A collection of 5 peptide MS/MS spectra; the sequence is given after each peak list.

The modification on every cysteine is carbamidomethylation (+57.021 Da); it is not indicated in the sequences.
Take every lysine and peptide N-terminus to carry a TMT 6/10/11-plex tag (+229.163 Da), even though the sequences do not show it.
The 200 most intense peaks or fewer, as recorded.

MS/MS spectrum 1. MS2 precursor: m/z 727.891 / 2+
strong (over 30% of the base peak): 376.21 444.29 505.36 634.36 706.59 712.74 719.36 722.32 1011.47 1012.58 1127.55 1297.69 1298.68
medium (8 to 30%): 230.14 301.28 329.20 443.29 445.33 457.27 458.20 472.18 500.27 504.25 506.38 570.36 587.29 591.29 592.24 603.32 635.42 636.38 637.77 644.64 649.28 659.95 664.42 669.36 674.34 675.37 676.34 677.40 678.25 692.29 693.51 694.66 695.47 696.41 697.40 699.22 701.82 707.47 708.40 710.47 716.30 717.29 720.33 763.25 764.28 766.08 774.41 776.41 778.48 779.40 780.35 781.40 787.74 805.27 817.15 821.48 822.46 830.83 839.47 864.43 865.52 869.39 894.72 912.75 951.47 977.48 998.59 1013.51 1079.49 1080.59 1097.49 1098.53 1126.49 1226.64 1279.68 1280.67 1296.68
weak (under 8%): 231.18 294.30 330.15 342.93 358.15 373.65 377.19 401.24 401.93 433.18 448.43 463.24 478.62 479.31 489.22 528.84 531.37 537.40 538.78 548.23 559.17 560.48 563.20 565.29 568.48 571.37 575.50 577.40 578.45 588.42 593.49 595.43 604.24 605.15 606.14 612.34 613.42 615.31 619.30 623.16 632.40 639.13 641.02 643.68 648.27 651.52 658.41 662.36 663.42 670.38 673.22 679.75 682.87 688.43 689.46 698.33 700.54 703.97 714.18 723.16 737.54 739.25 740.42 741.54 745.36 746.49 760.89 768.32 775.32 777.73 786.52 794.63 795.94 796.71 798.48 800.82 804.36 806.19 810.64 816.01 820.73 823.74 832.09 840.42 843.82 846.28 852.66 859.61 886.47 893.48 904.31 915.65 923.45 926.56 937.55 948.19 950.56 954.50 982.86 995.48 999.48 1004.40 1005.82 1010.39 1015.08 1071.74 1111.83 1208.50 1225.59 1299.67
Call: VDFTEEEK, probability 99%
Formula: C59[13C]8H105N11[15N]2O22
Ion assignments:
301.28	a1
329.20	b1
376.21	y1
377.19	y1 13C
444.29	b2
445.33	b2 13C
505.36	y2
591.29	b3
634.36	y3
635.42	y3 13C
674.34	b4-H2O
692.29	b4
719.36	prec-H2O++
745.36	y4-H2O
763.25	y4
821.48	b5
864.43	y5
865.52	y5 13C
1011.47	y6
1079.49	b7
1126.49	y7

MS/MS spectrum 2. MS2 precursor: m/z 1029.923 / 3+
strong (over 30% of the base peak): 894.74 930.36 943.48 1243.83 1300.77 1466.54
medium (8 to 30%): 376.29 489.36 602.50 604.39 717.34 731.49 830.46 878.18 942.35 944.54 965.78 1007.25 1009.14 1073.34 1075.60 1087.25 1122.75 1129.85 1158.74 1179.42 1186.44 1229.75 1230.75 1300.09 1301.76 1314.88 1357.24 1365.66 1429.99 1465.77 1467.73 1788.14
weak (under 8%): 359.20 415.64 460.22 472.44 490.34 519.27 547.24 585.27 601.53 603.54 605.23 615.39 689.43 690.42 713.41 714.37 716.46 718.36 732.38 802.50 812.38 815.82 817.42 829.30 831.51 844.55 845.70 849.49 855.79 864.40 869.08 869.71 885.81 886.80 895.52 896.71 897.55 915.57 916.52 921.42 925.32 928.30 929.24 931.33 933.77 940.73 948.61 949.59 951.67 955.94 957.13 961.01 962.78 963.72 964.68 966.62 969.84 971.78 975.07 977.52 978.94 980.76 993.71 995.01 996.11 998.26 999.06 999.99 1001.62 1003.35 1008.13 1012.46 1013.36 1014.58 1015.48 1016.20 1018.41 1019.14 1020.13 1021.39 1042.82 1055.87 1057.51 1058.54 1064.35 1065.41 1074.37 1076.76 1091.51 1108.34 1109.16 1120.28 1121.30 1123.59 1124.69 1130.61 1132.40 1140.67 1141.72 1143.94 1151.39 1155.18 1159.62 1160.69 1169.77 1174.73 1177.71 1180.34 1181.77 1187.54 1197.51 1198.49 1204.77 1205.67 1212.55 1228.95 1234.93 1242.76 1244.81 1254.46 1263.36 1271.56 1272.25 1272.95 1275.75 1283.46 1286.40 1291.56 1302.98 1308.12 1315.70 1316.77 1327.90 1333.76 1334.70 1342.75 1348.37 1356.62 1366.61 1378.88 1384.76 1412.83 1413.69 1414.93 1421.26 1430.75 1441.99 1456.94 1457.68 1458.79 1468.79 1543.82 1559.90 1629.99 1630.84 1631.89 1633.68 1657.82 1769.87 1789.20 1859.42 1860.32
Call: ETSGIILSQAAPKEECALEIIK, probability 99%
Formula: C128[13C]12H238N29[15N]3O42S
Ion assignments:
359.20	b1
376.29	y1
489.36	y2
490.34	y2 13C
547.24	b3
602.50	y3
603.54	y3 13C
604.39	b4
605.23	b4 13C
717.34	b5
718.36	b5 13C
731.49	y4
732.38	y4 13C
830.46	b6
831.51	b6 13C
844.55	y5
845.70	y5 13C
878.18	b13++
894.74	y11++
930.36	y12++
942.35	b14++
943.48	b7
944.54	b7 13C
965.78	y13++
1007.25	b15++
1073.34	y15++
1075.60	y7
1076.76	y7 13C
1087.25	b16++
1122.75	b17++
1129.85	y16++
1140.67	b9-H2O
1158.74	b9
1159.62	b9 13C
1179.42	b18++
1186.44	y17++
1204.77	y8
1205.67	y8 13C
1229.75	b10
1230.75	b10 13C
1242.76	y18++
1243.83	b19++
1300.09	b20++
1300.77	b11
1301.76	b11 13C
1314.88	y20++
1333.76	y9
1334.70	y9 13C
1357.24	b21++
1365.66	y21++
1788.14	y11
1789.20	y11 13C

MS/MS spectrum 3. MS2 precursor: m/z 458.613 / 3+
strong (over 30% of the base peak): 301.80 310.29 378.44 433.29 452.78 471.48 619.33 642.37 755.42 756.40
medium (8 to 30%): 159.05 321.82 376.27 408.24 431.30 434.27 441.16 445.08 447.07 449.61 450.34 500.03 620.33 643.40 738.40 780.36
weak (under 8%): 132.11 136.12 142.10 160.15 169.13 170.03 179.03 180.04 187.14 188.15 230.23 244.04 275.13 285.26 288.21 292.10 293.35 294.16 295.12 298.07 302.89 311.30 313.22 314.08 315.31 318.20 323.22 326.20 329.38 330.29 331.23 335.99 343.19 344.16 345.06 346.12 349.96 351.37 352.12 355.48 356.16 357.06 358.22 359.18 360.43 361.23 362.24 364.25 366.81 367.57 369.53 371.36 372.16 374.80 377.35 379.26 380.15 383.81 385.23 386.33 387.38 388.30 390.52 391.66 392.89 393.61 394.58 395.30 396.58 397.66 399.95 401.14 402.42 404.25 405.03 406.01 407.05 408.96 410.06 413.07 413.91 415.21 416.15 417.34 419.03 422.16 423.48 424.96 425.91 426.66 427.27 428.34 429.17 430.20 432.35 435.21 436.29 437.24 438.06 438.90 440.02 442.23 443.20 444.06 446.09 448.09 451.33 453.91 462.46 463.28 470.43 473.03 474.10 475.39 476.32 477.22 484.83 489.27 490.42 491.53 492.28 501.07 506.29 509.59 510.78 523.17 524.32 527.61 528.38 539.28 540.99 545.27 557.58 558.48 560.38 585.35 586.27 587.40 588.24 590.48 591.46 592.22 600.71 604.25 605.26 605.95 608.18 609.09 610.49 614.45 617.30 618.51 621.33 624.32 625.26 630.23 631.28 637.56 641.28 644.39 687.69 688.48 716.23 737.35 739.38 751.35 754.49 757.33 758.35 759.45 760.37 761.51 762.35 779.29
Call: AAVNGLWGK, probability 99%
Formula: C58[13C]8H106N14[15N]2O15
Ion assignments:
159.05	immonium W
310.29	y3++
321.82	b5++
366.81	y4++
376.27	y1
377.35	y1 13C
378.44	b6++
395.30	y5++
433.29	y2
434.27	y2 13C
471.48	b7++
500.03	b8++
585.35	b4
619.33	y3
620.33	y3 13C
642.37	b5
643.40	b5 13C
738.40	b6-NH3
739.38	b6-NH3 13C
755.42	b6
756.40	b6 13C

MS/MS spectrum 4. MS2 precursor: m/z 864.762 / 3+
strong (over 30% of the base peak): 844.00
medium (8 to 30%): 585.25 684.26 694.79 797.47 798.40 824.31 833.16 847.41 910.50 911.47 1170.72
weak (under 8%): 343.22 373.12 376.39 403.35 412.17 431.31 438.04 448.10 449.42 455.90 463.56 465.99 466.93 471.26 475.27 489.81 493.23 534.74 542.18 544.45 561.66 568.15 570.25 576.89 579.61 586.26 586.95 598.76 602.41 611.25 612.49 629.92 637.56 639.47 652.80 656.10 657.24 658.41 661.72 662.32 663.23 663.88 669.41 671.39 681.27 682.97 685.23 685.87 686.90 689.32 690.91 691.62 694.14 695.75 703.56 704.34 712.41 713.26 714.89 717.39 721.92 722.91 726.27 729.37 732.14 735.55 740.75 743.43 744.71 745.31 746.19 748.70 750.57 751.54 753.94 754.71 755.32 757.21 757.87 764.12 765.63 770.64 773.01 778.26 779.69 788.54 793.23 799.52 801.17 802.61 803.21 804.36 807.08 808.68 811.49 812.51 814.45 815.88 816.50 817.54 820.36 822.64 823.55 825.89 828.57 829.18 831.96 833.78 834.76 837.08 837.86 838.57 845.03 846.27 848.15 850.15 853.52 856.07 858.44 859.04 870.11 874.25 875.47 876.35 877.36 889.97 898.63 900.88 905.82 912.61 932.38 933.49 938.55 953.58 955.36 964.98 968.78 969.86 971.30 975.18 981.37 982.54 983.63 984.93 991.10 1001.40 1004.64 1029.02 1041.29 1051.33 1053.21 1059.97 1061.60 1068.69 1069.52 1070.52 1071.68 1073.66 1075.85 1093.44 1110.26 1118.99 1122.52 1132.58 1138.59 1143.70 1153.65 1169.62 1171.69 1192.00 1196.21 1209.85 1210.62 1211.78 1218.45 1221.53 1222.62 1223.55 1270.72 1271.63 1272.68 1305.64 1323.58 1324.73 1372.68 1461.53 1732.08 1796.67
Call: QIADM[Oxidation]AGCETTTSAIIVHCLR, probability 99%
Formula: C104[13C]4H183N30[15N]O36S3 | Protein's organism: Rattus norvegicus
Ion assignments:
448.10	y3
542.18	b3
585.25	y4
586.26	y4 13C
657.24	b4
658.41	b4 13C
684.26	y5
685.23	y5 13C
797.47	y6
798.40	y6 13C
804.36	b5
833.16	b14-H2O++
847.41	a6
875.47	b6
876.35	b6 13C
910.50	y7
932.38	b7
933.49	b7 13C
981.37	y8
982.54	y8 13C
1061.60	y19++
1169.62	y10
1221.53	b9
1222.62	b9 13C

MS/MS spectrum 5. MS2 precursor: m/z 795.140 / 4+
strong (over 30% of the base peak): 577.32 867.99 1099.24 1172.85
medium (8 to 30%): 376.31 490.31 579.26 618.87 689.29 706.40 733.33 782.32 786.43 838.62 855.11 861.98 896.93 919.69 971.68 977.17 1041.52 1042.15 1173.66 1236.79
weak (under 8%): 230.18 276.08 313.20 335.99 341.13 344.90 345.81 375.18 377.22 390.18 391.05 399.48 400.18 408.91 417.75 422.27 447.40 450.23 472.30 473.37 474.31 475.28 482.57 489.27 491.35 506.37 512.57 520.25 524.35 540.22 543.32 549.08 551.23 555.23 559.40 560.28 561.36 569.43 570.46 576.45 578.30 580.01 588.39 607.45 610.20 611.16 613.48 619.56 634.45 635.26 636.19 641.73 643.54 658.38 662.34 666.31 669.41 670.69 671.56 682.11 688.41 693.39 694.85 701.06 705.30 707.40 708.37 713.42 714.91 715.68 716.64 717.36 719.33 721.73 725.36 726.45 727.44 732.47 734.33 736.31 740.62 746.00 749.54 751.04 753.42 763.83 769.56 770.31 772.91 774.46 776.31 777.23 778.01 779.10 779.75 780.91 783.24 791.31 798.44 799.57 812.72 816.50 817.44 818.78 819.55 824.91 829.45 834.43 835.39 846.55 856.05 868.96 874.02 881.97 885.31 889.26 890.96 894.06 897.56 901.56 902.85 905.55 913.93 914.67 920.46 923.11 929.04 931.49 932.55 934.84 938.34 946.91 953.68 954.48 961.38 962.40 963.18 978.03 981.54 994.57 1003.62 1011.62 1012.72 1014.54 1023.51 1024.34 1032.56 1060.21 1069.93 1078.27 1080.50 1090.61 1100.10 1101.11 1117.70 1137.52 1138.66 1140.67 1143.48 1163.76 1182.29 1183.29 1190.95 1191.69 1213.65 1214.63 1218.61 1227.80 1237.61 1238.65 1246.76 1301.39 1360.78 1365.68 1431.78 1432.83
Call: M[Oxidation]FTTAPENVDKEDEDFQESNK, probability 99%
Formula: C128[13C]12H216N29[15N]3O49S | Protein's organism: Rattus norvegicus
Ion assignments:
376.31	y1
490.31	y2
559.40	y3-H2O
577.32	y3
578.30	y3 13C
618.87	b9++
688.41	y4-H2O
689.29	y4-NH3
706.40	y4
707.40	y4 13C
817.44	y5-NH3
834.43	y5
835.39	y5 13C
855.11	b11++
919.69	b12++
971.68	y12++
977.17	b13++
1023.51	b7
1024.34	b7 13C
1041.52	b14++
1099.24	b15++
1172.85	b16++
1236.79	b17++

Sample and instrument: Species of origin: Rattus norvegicus. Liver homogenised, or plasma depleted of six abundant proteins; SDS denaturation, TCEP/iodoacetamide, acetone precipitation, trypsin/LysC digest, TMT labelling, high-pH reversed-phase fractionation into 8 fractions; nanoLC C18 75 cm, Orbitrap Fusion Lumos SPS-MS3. The sample: strain: Han Wistar (RjHan:WI); time: 12 weeks on diet; diet: CDAA and CSAA animals mixed in one TMT plex. The digest was prepared with trypsin. For these measurements the instrument was Orbitrap Fusion Lumos and fragmentation was done by CID. Expect fragment mass errors of up to 0.5 m/z.